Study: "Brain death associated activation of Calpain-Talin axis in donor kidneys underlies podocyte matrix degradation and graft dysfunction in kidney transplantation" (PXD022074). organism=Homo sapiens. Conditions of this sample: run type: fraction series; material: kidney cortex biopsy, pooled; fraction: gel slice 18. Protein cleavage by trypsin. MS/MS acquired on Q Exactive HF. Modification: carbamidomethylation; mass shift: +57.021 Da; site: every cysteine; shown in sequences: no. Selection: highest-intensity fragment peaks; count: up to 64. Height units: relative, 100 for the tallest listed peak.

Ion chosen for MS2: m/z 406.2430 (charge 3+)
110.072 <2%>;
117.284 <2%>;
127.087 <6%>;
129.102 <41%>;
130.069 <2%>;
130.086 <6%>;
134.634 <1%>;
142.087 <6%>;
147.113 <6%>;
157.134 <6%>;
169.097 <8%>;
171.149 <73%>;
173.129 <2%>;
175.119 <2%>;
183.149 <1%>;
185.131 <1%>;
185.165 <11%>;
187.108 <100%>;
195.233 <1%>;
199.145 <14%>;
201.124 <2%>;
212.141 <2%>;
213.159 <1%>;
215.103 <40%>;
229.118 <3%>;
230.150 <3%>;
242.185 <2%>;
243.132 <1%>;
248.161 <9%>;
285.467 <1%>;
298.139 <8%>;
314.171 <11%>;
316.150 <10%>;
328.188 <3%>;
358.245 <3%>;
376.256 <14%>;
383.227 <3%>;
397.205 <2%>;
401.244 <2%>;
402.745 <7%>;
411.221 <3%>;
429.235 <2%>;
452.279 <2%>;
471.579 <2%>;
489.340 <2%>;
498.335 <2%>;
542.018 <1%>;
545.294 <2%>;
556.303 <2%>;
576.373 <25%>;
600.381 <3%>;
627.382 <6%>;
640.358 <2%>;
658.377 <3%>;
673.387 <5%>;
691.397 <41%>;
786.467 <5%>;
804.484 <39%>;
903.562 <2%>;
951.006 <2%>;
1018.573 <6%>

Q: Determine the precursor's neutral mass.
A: That works out to 1215.707 Da: (m/z − 1.00728) × 3.

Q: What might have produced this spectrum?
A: VVDVLDSIKTK
P(correct): 99%
Other contenders: none in contention

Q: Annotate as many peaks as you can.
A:
129.102 y1-H2O
130.086 y1-NH3
147.113 y1
171.149 a2
173.129 internal SI-CO
185.165 internal VL-CO
187.108 internal VD-CO
199.145 b2
201.124 internal SI
213.159 internal VL
215.103 internal VD
229.118 internal LD
230.150 y2-H2O
242.185 internal IK
248.161 y2
298.139 internal LDS-H2O
314.171 b3
316.150 internal LDS
328.188 internal DVL
358.245 y3-H2O
376.256 y3
402.745 y7++
429.235 internal LDSI
452.279 y8++
489.340 y4
576.373 y5
673.387 y6-H2O
691.397 y6
786.467 y7-H2O
804.484 y7
1018.573 y9

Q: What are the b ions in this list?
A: b2 and b3.

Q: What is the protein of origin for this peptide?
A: Carbonic anhydrase 2 (CA2, P00918), residues 159 to 169.